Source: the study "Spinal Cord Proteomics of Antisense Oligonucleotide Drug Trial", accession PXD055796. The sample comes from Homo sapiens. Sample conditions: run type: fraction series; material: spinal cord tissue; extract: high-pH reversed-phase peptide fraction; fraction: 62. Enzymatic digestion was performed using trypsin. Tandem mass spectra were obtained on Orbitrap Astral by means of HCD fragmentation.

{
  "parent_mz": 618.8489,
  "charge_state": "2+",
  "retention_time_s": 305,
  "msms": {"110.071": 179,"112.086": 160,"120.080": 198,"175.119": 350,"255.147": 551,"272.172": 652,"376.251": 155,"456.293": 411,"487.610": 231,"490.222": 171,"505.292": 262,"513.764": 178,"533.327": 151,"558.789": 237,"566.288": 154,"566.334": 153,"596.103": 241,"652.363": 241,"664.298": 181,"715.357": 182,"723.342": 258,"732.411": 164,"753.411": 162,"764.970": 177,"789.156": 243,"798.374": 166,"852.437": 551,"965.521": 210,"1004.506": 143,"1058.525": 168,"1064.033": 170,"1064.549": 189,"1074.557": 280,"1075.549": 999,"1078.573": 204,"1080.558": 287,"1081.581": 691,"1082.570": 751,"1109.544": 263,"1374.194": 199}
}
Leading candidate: (+304.21)-EAFEAIPR
Probability correct: 95%
PTMs: a TMTpro tag on the N-terminus | Calculated monoisotopic mass: 1235.6835 Da | Error: -0.2 ppm | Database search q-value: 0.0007 | From protein: T-complex protein 1 subunit theta (CCT8, P50990) | Protein positions: 443-450 | Precursor neutral mass: 1235.683 Da | Order not fixed by the main ion series: E1-A2
Peaks accounted for: 112.09 -> imm. R-17, 120.08 -> imm. F, 175.12 -> y(1), 255.15 -> y(2)-17, 272.17 -> y(2), 456.29 -> y(4), 505.29 -> b(2), 652.36 -> b(3), 732.41 -> y(6), 852.44 -> b(5), 965.52 -> b(6)